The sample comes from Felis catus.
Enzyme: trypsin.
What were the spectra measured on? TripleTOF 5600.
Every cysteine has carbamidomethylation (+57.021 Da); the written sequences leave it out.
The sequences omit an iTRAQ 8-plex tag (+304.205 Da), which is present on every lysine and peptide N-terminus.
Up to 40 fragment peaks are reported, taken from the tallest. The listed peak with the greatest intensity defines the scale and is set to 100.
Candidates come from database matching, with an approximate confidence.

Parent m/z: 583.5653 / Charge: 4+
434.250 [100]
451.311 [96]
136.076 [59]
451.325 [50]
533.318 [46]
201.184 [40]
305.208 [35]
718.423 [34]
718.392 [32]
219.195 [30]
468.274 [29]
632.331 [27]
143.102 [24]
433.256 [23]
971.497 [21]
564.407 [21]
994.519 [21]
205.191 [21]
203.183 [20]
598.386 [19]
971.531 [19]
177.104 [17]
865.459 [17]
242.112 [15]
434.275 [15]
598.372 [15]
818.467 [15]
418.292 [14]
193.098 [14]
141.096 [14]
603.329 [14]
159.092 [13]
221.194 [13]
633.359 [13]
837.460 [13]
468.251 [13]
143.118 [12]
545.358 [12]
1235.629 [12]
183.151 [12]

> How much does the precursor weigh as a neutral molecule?
Evaluating 4 × (m/z − 1.00728) gives 2330.232 Da.

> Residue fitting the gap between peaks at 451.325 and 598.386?
The two peaks differ by 147.061; this matches phenylalanine (F), residue mass 147.068.

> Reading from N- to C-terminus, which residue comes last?
Lysine (K)

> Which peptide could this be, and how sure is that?
#1 EVQGFESATFLGYFK (confidence 99%)

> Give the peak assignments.
136.076 immonium Y, 305.208 intact tag, 434.250 b1, 451.325 y1, 533.318 b2, 598.386 y2, 718.392 b4, 818.467 y4, 865.459 b5, 994.519 b6, 1235.629 b9-H2O

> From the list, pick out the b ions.
b1, b2, b4, b5 and b6.